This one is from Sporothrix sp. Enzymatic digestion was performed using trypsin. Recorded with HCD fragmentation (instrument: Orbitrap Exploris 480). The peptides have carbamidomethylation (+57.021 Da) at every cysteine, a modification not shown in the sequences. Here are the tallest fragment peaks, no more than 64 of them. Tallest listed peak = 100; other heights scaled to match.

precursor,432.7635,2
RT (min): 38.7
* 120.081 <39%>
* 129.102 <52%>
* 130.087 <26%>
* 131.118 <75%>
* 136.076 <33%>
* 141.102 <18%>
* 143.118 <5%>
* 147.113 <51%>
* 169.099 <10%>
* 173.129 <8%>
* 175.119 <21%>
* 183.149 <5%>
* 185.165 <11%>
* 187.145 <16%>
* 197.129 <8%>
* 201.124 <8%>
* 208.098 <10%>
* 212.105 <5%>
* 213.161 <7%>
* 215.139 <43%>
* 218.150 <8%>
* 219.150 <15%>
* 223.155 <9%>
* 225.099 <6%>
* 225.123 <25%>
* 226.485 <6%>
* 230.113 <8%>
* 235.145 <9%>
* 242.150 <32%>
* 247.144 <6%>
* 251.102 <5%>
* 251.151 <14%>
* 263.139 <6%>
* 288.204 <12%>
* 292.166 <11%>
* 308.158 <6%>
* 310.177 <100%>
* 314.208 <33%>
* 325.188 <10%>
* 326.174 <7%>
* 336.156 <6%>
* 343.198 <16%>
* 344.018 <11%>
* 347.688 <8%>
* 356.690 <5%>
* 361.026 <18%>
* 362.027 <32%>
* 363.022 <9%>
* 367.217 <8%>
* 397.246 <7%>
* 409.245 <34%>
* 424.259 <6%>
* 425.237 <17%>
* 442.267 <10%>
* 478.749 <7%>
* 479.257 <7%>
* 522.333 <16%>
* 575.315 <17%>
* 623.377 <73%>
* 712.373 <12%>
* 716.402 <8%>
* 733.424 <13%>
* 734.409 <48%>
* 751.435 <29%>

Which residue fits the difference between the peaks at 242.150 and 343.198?
Gap 101.048: threonine (T), residue mass 101.048.

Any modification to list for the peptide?
No modifications to list.

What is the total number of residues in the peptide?
7 residues in total.

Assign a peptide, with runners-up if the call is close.
LQTLVYK (confidence 99%)

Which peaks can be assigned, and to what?
y1-H2O	129.102
y1-NH3	130.087
Y immonium	136.076
y1	147.113
internal-LV-CO	185.165
internal-TL-CO	187.145
internal-TL-H2O	197.129
internal-QT-H2O	212.105
internal-LV	213.161
internal-TL	215.139
b2-NH3	225.123
internal-QT	230.113
internal-VY-CO	235.145
b2	242.150
internal-VY	263.139
y2-H2O	292.166
y2	310.177
internal-TLV	314.208
b3-H2O	325.188
b3-NH3	326.174
b3	343.198
y6-H2O 2+	367.217
y3	409.245
internal-QTLV	442.267
y4	522.333
y5	623.377
y6-H2O	733.424
y6-NH3	734.409
y6	751.435

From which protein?
Ribosomal 40S subunit protein S9B (RPS9B, A0ABP0B7V4, Sporothrix eucalyptigena), residues 107 to 113 (not unique: other genes encoding it, 1).

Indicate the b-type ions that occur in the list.
b2 and b3.

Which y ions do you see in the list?
y1, y2, y3, y4, y5 and y6.